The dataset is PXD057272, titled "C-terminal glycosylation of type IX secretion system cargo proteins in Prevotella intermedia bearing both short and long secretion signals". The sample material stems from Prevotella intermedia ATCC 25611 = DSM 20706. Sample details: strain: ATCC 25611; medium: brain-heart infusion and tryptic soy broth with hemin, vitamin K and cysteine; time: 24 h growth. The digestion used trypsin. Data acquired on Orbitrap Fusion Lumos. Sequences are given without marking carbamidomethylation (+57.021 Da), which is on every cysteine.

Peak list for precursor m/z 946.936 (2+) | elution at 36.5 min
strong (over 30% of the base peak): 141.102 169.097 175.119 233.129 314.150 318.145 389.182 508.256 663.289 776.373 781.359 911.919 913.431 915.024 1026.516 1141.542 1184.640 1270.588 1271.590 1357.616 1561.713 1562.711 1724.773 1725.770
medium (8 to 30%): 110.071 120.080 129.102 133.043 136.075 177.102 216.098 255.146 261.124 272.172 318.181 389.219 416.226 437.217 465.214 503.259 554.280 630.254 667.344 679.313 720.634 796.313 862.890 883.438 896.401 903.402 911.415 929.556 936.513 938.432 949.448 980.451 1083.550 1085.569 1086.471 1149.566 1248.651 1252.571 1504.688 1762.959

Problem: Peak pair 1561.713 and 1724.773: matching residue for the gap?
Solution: Subtraction gives 163.060, which matches the residue mass of tyrosine (Y) (163.063).

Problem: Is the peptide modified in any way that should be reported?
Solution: Nope.

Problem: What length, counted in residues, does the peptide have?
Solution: It contains 17 residues.

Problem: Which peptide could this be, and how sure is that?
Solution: APYGFSEDLHLCSGSPR
Posterior probability: 99%

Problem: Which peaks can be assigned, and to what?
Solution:
913.431	y8
663.289	y6
1026.516	y9
1357.616	y12
1562.711	y14 isotope
776.373	y7
169.097	b2
141.102	a2
1725.770	y15 isotope
1561.713	y14
1724.773	y15
318.145	internal PYG
1141.542	y10
781.359	y14++
314.150	b3-H2O
175.119	y1
233.129	internal PY-CO
1271.590	y11 isotope
389.182	b4
1270.588	y11
503.259	y5
136.075	immonium Y
272.172	y2
1504.688	y13
120.080	immonium F
896.401	y8-NH3
679.313	y12++
911.415	y16++
261.124	internal PY
862.890	y15++
465.214	internal PYGF
1252.571	y11-H2O
255.146	y2-NH3
110.071	immonium H
416.226	y4
133.043	immonium C(cam)